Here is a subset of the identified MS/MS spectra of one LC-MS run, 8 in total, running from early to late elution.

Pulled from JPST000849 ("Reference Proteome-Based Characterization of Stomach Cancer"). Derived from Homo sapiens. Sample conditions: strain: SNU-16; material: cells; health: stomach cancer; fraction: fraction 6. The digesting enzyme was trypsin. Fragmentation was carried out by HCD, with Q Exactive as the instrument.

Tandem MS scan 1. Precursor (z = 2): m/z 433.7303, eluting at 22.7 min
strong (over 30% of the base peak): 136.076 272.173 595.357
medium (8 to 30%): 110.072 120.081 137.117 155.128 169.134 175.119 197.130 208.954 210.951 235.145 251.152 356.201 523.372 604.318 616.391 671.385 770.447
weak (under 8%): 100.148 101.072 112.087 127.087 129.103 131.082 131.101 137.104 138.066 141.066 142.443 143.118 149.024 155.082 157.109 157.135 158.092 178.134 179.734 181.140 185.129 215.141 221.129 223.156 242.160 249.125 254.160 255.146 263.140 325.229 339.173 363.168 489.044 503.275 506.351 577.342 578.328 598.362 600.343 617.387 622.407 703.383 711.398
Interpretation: YVTFNSK(+8)
Conf.: 95%
Ion assignments:
mz,ion
136.076,immonium Y
235.145,a2
604.318,y5
120.081,immonium F
356.201,y3
155.128,y1
137.117,y1-H2O
242.160,y2
703.383,y6
503.275,y4
339.173,y3-NH3
263.140,b2
363.168,int(TFN)

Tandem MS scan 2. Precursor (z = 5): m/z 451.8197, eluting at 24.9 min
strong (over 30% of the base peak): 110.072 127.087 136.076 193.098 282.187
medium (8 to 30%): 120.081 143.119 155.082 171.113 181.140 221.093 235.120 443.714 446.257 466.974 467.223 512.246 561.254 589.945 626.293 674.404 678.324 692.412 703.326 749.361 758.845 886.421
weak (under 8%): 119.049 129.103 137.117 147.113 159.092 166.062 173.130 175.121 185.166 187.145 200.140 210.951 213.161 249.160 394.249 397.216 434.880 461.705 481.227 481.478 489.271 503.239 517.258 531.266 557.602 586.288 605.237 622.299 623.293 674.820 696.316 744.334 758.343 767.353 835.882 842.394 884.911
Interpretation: GYLGPPHQGPPMHHASGHDTR(+6)
Conf.: 99%
Ion assignments:
mz,ion
136.076,immonium Y
193.098,a2
282.187,y2
110.072,immonium H
127.087,int(GP-CO)
221.093,b2
443.714,y8++
749.361,y7
155.082,int(GP)
589.945,y16+++
626.293,y11++
512.246,y9++
758.845,y14-NH3++
235.120,int(PH)
703.326,y13++
678.324,y6
143.119,int(LG-CO)
181.140,y1
171.113,int(LG)
886.421,y8
397.216,y3
557.602,y15+++
674.820,y12++
767.353,y14++
835.882,y15++
622.299,y17+++
758.343,y14-H2O++
503.239,y9-H2O++

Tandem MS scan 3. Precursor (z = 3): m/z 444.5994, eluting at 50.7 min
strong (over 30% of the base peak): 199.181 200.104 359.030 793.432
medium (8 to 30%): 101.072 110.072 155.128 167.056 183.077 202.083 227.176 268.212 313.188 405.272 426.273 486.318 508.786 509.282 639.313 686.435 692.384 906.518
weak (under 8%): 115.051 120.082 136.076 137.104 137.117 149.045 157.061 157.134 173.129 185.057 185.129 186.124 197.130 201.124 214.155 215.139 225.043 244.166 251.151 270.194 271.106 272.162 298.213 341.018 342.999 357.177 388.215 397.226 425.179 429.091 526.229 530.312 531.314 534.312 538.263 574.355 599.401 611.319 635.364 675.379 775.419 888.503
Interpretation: ILAQITGTEHLK(+8)
Conf.: 99%
Ion assignments:
mz,ion
199.181,a2
793.432,y7
692.384,y6
906.518,y8
227.176,b2
313.188,int(LAQ)
101.072,immonium Q
155.128,y1
110.072,immonium H
268.212,y2
405.272,y3
509.282,y9-NH3++
508.786,y9-H2O++
426.273,b4
137.117,y1-H2O
635.364,y5
775.419,y7-H2O
888.503,y8-H2O
425.179,int(GTEH)
272.162,int(ITG)
534.312,y4
388.215,y7-H2O++
298.213,b3

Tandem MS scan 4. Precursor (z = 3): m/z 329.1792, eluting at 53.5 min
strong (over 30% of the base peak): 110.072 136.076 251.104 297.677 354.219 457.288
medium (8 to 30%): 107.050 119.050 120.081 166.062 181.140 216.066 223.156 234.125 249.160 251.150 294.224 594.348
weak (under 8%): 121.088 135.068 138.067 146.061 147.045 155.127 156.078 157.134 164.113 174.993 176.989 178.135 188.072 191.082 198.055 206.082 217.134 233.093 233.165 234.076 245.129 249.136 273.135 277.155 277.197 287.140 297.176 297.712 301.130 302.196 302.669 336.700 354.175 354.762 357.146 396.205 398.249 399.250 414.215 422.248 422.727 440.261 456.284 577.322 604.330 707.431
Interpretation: DYLHYIR(+6)
Conf.: 99%
Ion assignments:
mz,ion
297.677,y4++
457.288,y3
136.076,immonium Y
110.072,immonium H
251.104,a2
354.219,y5++
594.348,y4
181.140,y1
251.150,int(LH)
294.224,y2
249.160,int(YL-CO)
223.156,int(LH-CO)
301.130,int(HY)
414.215,int(YLH)
273.135,int(HY-CO)
164.113,y1-NH3
277.155,int(YL)
440.261,y3-NH3
707.431,y5
277.197,y2-NH3
577.322,y4-NH3

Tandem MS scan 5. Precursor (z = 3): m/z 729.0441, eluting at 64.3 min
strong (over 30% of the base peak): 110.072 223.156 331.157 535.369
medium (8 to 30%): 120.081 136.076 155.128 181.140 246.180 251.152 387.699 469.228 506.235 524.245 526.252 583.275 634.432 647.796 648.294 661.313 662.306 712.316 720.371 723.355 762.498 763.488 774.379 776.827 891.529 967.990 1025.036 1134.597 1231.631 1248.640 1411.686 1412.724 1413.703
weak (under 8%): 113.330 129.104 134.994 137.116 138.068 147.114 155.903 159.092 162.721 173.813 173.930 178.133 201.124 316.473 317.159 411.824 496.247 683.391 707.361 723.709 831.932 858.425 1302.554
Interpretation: HIDSAHLYNNEEQVGLAIR(+6)
Conf.: 99%
Ion assignments:
mz,ion
110.072,immonium H
331.157,b6++
223.156,a2
535.369,y5
762.498,y7
661.313,b6
251.152,b2
136.076,immonium Y
891.529,y8
634.432,y6
387.699,b7++
524.245,b5
181.140,y1
648.294,b11++ 13C
506.235,b5-H2O
712.316,b12++
583.275,b10++
526.252,b9++
967.990,y17++
723.355,parent-NH3+++
647.796,b11++
774.379,b7
1231.631,y11-NH3
469.228,b8++

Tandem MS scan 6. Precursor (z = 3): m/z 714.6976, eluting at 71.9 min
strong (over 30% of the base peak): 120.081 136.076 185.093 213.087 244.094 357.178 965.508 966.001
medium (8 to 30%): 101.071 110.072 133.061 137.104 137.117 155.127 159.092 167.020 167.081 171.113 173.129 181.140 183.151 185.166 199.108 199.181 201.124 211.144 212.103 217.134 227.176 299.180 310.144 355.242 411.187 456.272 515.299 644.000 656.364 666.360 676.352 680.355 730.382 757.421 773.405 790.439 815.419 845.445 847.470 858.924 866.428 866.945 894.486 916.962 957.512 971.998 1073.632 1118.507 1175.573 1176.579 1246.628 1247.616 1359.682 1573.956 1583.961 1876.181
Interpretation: DPPTWSVLAGHSHTVSDSIK(+8)
Conf.: 99%
Ion assignments:
mz,ion
185.093,a2
966.001,y18++ 13C
213.087,b2
965.508,y18++
155.127,y1
110.072,immonium H
773.405,y15++
916.962,y17++
676.352,y19+++
1246.628,y12
1176.579,y11 13C
159.092,immonium W
137.117,y1-H2O
1175.573,y11
680.355,y13++
355.242,y3
644.000,y18+++
310.144,b3
757.421,y7
656.364,y6
411.187,b4
894.486,y8

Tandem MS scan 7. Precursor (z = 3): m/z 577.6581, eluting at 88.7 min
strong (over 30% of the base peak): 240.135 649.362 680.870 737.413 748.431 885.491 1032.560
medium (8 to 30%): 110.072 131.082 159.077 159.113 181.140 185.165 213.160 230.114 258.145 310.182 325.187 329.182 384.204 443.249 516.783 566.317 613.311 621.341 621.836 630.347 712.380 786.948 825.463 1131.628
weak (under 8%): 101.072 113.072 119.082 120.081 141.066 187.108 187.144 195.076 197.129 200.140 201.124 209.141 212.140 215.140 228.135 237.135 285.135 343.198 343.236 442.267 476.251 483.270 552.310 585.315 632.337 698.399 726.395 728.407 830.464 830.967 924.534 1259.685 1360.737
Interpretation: ASVITQVFHVPLEER(+6)
Conf.: 99%
Ion assignments:
mz,ion
649.362,y5
680.870,y11++
240.135,b3-H2O
1032.560,y8
885.491,y7
737.413,y12++
748.431,y6
230.114,int(TQ)
310.182,y2
159.077,b2
185.165,int(VI-CO)
131.082,a2
1131.628,y9
258.145,b3
159.113,int(SV-CO)
329.182,int(TQV)
621.836,y10-NH3++
325.187,y5++
181.140,y1
786.948,y13++
384.204,int(VFH)
566.317,y9++
516.783,y8++
630.347,y10++
110.072,immonium H
443.249,y7++
213.160,int(VI)
621.341,y10-H2O++
442.267,int(VITQ)
343.198,int(ITQ)
101.072,immonium Q
285.135,int(FH)
187.108,int(SV)
120.081,immonium F
215.140,int(IT)
237.135,int(HV)
1259.685,y10
728.407,y12-H2O++
141.066,b2-H2O
197.129,int(VP)
830.967,y14++ 13C
209.141,int(HV-CO)
632.337,y5-NH3
187.144,int(IT-CO)
476.251,int(TQVF)
830.464,y14++
1360.737,y11
483.270,b9-H2O++
200.140,int(QV-CO)
228.135,int(QV)
552.310,y4

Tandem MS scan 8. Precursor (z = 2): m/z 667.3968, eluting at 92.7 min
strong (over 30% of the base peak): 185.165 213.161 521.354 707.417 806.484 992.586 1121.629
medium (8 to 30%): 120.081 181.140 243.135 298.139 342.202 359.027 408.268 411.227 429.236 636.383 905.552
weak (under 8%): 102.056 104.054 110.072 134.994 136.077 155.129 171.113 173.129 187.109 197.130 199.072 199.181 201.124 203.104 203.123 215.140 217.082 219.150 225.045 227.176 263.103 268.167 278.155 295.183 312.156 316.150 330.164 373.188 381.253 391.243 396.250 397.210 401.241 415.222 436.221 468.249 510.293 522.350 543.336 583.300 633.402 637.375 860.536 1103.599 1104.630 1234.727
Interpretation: VLESVVADLLNR(+6)
Conf.: 99%
Ion assignments:
mz,ion
806.484,y7
185.165,a2
707.417,y6
1121.629,y10
213.161,b2
992.586,y9
521.354,y4
905.552,y8
411.227,b4-H2O
636.383,y5
298.139,int(ESV-H2O)
429.236,b4
342.202,b3
243.135,int(LE)
181.140,y1
408.268,y3
199.181,int(LL-CO)
295.183,y2
215.140,int(LE-CO)
415.222,int(ESVV)
199.072,int(ES-H2O)
278.155,y2-NH3
217.082,int(ES)
510.293,b5-H2O
102.056,immonium E
171.113,int(VA)
187.109,int(SV)
312.156,int(LES-H2O)
316.150,int(ESV)
401.241,a4
227.176,int(LL)
330.164,int(LES)
391.243,y3-NH3